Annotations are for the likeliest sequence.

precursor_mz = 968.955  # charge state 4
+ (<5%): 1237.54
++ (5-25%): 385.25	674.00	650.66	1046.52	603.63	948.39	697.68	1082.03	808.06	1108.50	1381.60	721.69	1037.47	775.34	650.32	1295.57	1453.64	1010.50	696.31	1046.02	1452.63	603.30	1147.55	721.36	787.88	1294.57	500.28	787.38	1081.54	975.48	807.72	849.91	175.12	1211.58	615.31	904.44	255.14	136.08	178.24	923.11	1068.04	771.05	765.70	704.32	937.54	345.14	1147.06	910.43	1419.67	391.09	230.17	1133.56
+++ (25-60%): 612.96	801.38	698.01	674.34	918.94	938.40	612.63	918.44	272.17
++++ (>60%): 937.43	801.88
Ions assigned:
175.12  y1
272.17  y2
385.25  y3
500.28  y4
615.31  y5
775.34  y6
938.40  y7
1037.47  y8
1108.50  y9
1237.54  y10
1294.57  y11
1381.60  y12
1452.63  y13
704.32  b4
948.39  b6
696.31  b10^2
801.38  b12^2
849.91  b13^2
918.44  b14^2
612.63  b14^3
650.32  b15^3
1010.50  b16^2
674.00  b16^3
1046.02  b17^2
697.68  b17^3
1081.54  b18^2
721.36  b18^3
1147.06  b19^2
807.72  b20^3
255.14  y2-NH3
345.14  internal-ASGE
391.09  internal-C[Carbamidomethyl]DD
136.08  imm(Y)
230.17  tag ion
612.96  b14^3+i
650.66  b15^3+i
674.34  b16^3+i
721.69  b18^3+i
801.88  b12^2+i
808.06  b20^3+i
918.94  b14^2+i
1046.52  b17^2+i
1082.03  b18^2+i
1147.55  b19^2+i
1295.57  y11+i
1453.64  y13+i
Top hit: [TMT6plex]-GQC[Carbamidomethyl]EEDMVGRPLPHLAAAMQASGEAVYC[Carbamidomethyl]DDIPR (0.99)
Molecular formula: C159[13C]4H259N46[15N]O54S4 | Matched intensity: 76% | Cleavages seen: 24 of 32 | Protein: Xanthine dehydrogenase/oxidase (XDH, Q9MYW6) | Residues: 565-597 | Stretches of unproven order: G1-E4, E5-D6, M7-R10, P11-L12

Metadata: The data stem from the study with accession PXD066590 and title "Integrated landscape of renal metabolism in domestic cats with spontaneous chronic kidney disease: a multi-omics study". The sample was taken from Felis catus. Experimental condition: material: kidney cortex. The peptides come from proteins digested with trypsin. The spectra were recorded on Orbitrap Fusion Lumos.